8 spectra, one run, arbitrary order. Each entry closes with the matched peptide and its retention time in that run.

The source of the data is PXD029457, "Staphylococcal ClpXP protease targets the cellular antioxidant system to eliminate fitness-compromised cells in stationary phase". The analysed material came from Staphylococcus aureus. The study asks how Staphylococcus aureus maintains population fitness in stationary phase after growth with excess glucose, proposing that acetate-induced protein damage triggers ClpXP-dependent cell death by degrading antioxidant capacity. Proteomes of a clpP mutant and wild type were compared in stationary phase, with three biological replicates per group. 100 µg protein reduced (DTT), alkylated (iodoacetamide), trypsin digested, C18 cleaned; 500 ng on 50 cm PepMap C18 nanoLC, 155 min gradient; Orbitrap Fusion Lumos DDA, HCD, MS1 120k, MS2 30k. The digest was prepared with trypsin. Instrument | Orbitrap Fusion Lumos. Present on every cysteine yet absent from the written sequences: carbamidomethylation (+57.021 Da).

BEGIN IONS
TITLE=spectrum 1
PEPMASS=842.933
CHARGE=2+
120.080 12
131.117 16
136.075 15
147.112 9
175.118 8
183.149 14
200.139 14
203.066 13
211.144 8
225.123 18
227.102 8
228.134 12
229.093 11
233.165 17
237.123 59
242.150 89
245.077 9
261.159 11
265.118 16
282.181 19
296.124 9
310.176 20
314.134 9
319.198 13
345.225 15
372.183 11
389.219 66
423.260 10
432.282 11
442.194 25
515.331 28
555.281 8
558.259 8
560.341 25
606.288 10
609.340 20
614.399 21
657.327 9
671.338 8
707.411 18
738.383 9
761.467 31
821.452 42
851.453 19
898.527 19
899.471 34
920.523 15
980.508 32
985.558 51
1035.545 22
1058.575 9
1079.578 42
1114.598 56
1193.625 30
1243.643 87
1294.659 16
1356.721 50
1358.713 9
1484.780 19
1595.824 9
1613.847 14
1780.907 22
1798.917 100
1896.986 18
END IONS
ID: TYNNLVELEWIYK
Confidence: very high
Assignments: 147.112 y1 | 310.176 y2 | 423.260 y3 | 609.340 y4 | 738.383 y5 | 980.508 y7 | 1079.578 y8 | 265.118 b2 | 606.288 b5 | 237.123 a2 | 136.075 imm Y
Another precursor seems to contribute: LQFIQVPSEQLEESHFVGIGLR, charge 3, m/z 842.78; its peaks: 175.118 y1 | 242.150 b2 | 345.225 y3 | 389.219 b3 | 515.331 y5 | 614.399 y6 | 761.467 y7 | 898.527 y8 | 985.558 y9 | 1114.598 y10 | 1243.643 y11 | 1356.721 y12 | 1484.780 y13 | 1896.986 y17
Elution time: 115.0 minutes

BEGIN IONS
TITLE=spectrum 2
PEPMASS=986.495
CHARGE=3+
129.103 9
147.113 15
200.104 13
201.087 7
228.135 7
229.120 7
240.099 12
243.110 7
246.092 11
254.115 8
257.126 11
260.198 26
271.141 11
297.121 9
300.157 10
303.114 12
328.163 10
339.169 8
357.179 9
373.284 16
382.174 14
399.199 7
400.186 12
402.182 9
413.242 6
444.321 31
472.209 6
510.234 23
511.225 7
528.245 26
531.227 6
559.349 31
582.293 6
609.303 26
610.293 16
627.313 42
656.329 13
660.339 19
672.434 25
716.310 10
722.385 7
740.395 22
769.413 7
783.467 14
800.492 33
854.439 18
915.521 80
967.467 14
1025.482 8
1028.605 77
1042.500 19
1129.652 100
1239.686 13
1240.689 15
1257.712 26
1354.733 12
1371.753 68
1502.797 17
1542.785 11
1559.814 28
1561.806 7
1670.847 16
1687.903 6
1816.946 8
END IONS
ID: EAAQQVINMGVEQGMNQTLDQLDALLK
Confidence: very high
Assignments: 147.113 y1 | 260.198 y2 | 373.284 y3 | 444.321 y4 | 559.349 y5 | 672.434 y6 | 800.492 y7 | 915.521 y8 | 1028.605 y9 | 1129.652 y10 | 1257.712 y11 | 1371.753 y12 | 1502.797 y13 | 1559.814 y14 | 201.087 b2 | 400.186 b4 | 528.245 b5 | 627.313 b6 | 740.395 b7 | 854.439 b8 | 1042.500 b10 | 129.103 y1-H2O | 783.467 y7-NH3 | 1240.689 y11-NH3 | 1354.733 y12-NH3 | 1542.785 y14-NH3 | 1670.847 y15-NH3 | 254.115 b3-H2O | 382.174 b4-H2O | 510.234 b5-H2O | 609.303 b6-H2O | 610.293 b6-NH3 | 722.385 b7-H2O | 967.467 b9-H2O | 1025.482 b10-NH3 | 200.104 int(AQ) | 228.135 int(QV) | 229.120 int(VE) | 243.110 int(NQ) | 246.092 int(NM) | 257.126 int(QQ) | 271.141 int(AAQ) | 300.157 int(LDA) | 303.114 int(NMG) | 328.163 int(AQQ) | 339.169 int(VEQ-H2O) | 357.179 int(VEQ) | 399.199 int(AAQQ) | 402.182 int(NMGV) | 413.242 int(LDAL) | 472.209 int(DQLD)
Elution time: 130.1 minutes

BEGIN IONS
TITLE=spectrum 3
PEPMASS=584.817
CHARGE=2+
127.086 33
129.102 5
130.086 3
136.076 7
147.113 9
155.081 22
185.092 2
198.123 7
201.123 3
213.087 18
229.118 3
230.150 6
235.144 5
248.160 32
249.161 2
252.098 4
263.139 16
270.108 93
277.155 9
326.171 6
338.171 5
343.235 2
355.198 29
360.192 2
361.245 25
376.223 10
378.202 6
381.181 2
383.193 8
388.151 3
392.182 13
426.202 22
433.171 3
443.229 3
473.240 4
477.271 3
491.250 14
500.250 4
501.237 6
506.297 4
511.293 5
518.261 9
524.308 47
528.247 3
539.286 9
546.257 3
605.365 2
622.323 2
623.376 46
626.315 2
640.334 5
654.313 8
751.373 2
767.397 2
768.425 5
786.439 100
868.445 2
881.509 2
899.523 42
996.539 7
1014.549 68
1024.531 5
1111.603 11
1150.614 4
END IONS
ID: GPDLYVYLTK
Confidence: very high
Assignments: 147.113 y1 | 248.160 y2 | 361.245 y3 | 524.308 y4 | 623.376 y5 | 786.439 y6 | 899.523 y7 | 1014.549 y8 | 1111.603 y9 | 155.081 b2 | 270.108 b3 | 383.193 b4 | 546.257 b5 | 129.102 y1-H2O | 130.086 y1-NH3 | 230.150 y2-H2O | 343.235 y3-H2O | 506.297 y4-H2O | 605.365 y5-H2O | 768.425 y6-H2O | 881.509 y7-H2O | 996.539 y8-H2O | 252.098 b3-H2O | 528.247 b5-H2O | 127.086 a2 | 355.198 a4 | 518.261 a5 | 185.092 int(PD-CO) | 201.123 int(DL-CO) | 213.087 int(PD) | 229.118 int(DL) | 235.144 int(YV-CO) | 249.161 int(LY-CO) | 263.139 int(YV) | 277.155 int(LY) | 326.171 int(PDL) | 360.192 int(YLT-H2O) | 376.223 int(LYV) | 378.202 int(YLT) | 392.182 int(DLY) | 426.202 int(YVY) | 477.271 int(VYLT) | 491.250 int(DLYV) | 539.286 int(LYVY) | 136.076 imm Y
Elution time: 72.4 minutes

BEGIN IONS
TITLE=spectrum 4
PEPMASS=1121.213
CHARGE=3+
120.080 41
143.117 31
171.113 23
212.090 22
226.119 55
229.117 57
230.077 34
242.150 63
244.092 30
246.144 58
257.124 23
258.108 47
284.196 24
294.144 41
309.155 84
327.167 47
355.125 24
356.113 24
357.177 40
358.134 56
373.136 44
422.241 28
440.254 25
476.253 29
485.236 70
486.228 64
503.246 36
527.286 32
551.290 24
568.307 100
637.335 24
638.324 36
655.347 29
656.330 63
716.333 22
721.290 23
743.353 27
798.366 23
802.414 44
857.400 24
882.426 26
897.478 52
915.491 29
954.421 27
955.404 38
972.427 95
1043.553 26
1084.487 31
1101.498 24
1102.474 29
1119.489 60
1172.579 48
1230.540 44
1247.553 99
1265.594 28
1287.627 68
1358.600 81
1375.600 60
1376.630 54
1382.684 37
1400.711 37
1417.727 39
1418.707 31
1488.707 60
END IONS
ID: GLLDQESNDFQQLVNDQPQTLQSFLQENI
Confidence: very high
Assignments: 246.144 y2 | 503.246 y4 | 1417.727 y12 | 171.113 b2 | 284.196 b3 | 527.286 b5 | 656.330 b6 | 743.353 b7 | 857.400 b8 | 972.427 b9 | 1119.489 b10 | 1247.553 b11 | 1375.600 b12 | 1488.707 b13 | 229.117 y2-NH3 | 357.177 y3-H2O | 485.236 y4-H2O | 486.228 y4-NH3 | 1400.711 y12-NH3 | 638.324 b6-H2O | 954.421 b9-H2O | 955.404 b9-NH3 | 1101.498 b10-H2O | 1102.474 b10-NH3 | 1230.540 b11-NH3 | 1358.600 b12-NH3 | 143.117 a2 | 226.119 int(QP) | 230.077 int(ND) | 242.150 int(QL) | 244.092 int(DQ) | 257.124 int(QQ) | 258.108 int(QE) | 309.155 int(PQT-H2O) | 327.167 int(PQT) | 355.125 int(DQE-H2O) | 358.134 int(NDQ) | 373.136 int(DQE) | 476.253 int(LQSF) | 568.307 int(PQTLQ) | 120.080 imm F
Elution time: 140.8 minutes

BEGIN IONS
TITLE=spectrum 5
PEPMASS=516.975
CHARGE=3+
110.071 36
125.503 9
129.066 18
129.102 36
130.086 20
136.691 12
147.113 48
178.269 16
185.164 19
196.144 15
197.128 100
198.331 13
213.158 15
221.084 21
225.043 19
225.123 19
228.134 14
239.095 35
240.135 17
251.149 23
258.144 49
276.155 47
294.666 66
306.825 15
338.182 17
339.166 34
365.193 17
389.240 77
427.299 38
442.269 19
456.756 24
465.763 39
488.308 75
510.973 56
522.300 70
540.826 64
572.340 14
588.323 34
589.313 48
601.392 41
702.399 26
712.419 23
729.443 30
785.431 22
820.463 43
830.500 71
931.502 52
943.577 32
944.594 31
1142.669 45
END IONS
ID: QINIHITQIVIEK
Confidence: very high
Assignments: 147.113 y1 | 276.155 y2 | 389.240 y3 | 488.308 y4 | 601.392 y5 | 729.443 y6 | 830.500 y7 | 943.577 y8 | 540.826 y9^2 | 820.463 b7 | 129.102 y1-H2O | 130.086 y1-NH3 | 258.144 y2-H2O | 712.419 y6-NH3 | 225.123 b2-NH3 | 338.182 b3-H2O | 339.166 b3-NH3 | 588.323 b5-H2O | 589.313 b5-NH3 | 294.666 b5-H2O^2 | 702.399 b6-NH3 | 931.502 b8-NH3 | 465.763 b8-H2O^2 | 522.300 b9-H2O^2 | 1142.669 b10-H2O | 572.340 b10-NH3^2 | 510.973 precursor-H2O^3 | 185.164 int(IV-CO) | 213.158 int(IV) | 228.134 int(IN) | 251.149 int(IH) | 365.193 int(NIH) | 442.269 int(TQIV) | 110.071 imm H
Elution time: 60.1 minutes

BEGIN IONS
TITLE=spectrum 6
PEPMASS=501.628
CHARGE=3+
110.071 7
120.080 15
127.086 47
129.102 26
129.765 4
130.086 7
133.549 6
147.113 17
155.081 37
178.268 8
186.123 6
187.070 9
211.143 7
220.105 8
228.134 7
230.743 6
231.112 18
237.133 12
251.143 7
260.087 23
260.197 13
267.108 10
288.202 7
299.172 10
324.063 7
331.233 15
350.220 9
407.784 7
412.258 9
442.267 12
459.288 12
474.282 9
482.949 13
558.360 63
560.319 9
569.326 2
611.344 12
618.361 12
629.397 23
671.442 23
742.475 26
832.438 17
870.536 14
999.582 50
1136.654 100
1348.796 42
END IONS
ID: GPIVHEQALVQALK
Confidence: very high
Assignments: 147.113 y1 | 260.197 y2 | 331.233 y3 | 459.288 y4 | 558.360 y5 | 671.442 y6 | 742.475 y7 | 870.536 y8 | 999.582 y9 | 1136.654 y10 | 618.361 y11^2 | 1348.796 y12 | 155.081 b2 | 832.438 b8 | 129.102 y1-H2O | 130.086 y1-NH3 | 442.267 y4-NH3 | 560.319 y10-NH3^2 | 127.086 a2 | 211.143 int(PI) | 228.134 int(VQ) | 237.133 int(VH) | 267.108 int(HE) | 299.172 int(VQA) | 350.220 int(IVH) | 110.071 imm H
Elution time: 40.8 minutes

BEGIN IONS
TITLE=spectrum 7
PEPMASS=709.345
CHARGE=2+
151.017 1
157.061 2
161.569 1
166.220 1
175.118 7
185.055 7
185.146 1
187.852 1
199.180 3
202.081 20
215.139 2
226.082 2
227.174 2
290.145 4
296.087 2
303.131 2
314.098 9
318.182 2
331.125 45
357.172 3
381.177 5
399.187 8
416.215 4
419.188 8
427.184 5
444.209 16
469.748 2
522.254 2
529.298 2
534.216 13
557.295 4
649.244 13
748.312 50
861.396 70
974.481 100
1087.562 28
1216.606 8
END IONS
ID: SNEILIVDDEDR
Confidence: very high
Assignments: 175.118 y1 | 290.145 y2 | 419.188 y3 | 534.216 y4 | 649.244 y5 | 748.312 y6 | 861.396 y7 | 974.481 y8 | 1087.562 y9 | 1216.606 y10 | 202.081 b2 | 331.125 b3 | 444.209 b4 | 557.295 b5 | 185.055 b2-NH3 | 314.098 b3-NH3 | 427.184 b4-NH3 | 303.131 a3 | 416.215 a4 | 529.298 a5 | 199.180 int(IL-CO) | 227.174 int(IL)
Elution time: 47.0 minutes

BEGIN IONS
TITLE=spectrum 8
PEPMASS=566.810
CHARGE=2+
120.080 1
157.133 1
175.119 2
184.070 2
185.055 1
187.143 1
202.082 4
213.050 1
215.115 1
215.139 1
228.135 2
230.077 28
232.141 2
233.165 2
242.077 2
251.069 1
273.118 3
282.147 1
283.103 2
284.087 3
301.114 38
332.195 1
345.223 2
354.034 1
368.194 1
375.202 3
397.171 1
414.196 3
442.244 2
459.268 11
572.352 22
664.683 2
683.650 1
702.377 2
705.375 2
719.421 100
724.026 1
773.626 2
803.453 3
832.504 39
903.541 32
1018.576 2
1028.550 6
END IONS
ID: NDAIFINIGR
Confidence: very high
Assignments: 175.119 y1 | 232.141 y2 | 345.223 y3 | 459.268 y4 | 572.352 y5 | 719.421 y6 | 832.504 y7 | 903.541 y8 | 1018.576 y9 | 230.077 b2 | 301.114 b3 | 414.196 b4 | 215.115 y2-NH3 | 442.244 y4-NH3 | 213.050 b2-NH3 | 283.103 b3-H2O | 284.087 b3-NH3 | 397.171 b4-NH3 | 202.082 a2 | 273.118 a3 | 228.135 int(IN) | 332.195 int(AIF) | 375.202 int(FIN) | 120.080 imm F
Elution time: 68.3 minutes